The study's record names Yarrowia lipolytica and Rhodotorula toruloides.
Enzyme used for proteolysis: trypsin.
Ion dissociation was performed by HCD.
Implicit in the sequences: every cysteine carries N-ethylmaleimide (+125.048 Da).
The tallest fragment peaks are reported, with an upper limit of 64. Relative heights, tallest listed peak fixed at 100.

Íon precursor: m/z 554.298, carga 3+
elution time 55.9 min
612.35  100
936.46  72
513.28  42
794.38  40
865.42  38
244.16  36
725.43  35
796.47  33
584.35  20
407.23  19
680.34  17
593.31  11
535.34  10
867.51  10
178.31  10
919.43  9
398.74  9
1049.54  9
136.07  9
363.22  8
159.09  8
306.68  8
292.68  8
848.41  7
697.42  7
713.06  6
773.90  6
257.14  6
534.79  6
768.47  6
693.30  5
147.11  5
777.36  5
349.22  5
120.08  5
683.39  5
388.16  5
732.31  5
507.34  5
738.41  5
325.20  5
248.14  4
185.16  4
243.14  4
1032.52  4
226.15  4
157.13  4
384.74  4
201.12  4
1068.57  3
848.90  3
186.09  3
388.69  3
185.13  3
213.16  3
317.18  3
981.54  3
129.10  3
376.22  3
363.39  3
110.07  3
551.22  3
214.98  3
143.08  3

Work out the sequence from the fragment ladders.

In neutral form, the 3+ precursor at m/z 554.298 has a mass of 1659.872 Da.

Reading from the C-terminal end, the y series starts at water plus a proton (19.018):
y1 147.11: +128.09 = K
y2 244.16: +97.05 = P
y3 407.23: +163.07 = Y
y4 593.31: +186.08 = W
y5 680.34: +87.03 = S
y6 794.38: +114.04 = N
y7 865.42: +71.04 = A
y8 936.46: +71.04 = A
y9 1049.54: +113.08 = L/I
Mass difference, last y ion to MH+: 611.34 = residues left unassigned

b ladder (N-terminus first), start = proton (1.007):
b(n) 513.28: +512.27 = residues left unassigned
b(n) 612.35: +99.07 = V
b(n) 725.43: +113.08 = L/I
b(n) 796.47: +71.04 = A
b(n) 867.51: +71.04 = A
b(n) 981.54: +114.03 = N
b(n) 1068.57: +87.03 = S

Combined: <512.27>VLAANSWYPK. These steps give only the mass of each gap. L stands for leucine or isoleucine, which have the same mass.

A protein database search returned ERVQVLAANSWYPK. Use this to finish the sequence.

- ERVQ: calculated 512.271, observed 512.27
Whole peptide: calculated 1659.873 Da, measured 1659.872.

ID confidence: almost certain
Matched peaks: 129.10 y1-H2O, 136.07 Imm-Y, 143.08 internal AA, 147.11 y1, 157.13 internal LA-CO, 159.09 Imm-W, 185.13 internal LA, 185.16 internal VL-CO, 186.09 internal AN, 213.16 internal VL, 226.15 y2-H2O, 244.16 y2, 248.14 b4-H2O^2, 257.14 b4^2, 306.68 b5^2, 363.22 b6^2, 388.16 internal NSW, 388.69 y6-H2O^2, 398.74 b7^2, 407.23 y3, 513.28 b4, 534.79 b10^2, 593.31 y4, 612.35 b5, 680.34 y5, 725.43 b6, 768.47 a7, 777.36 y6-NH3, 794.38 y6, 796.47 b7, 865.42 y7, 867.51 b8, 919.43 y8-NH3, 936.46 y8, 981.54 b9, 1032.52 y9-NH3, 1049.54 y9, 1068.57 b10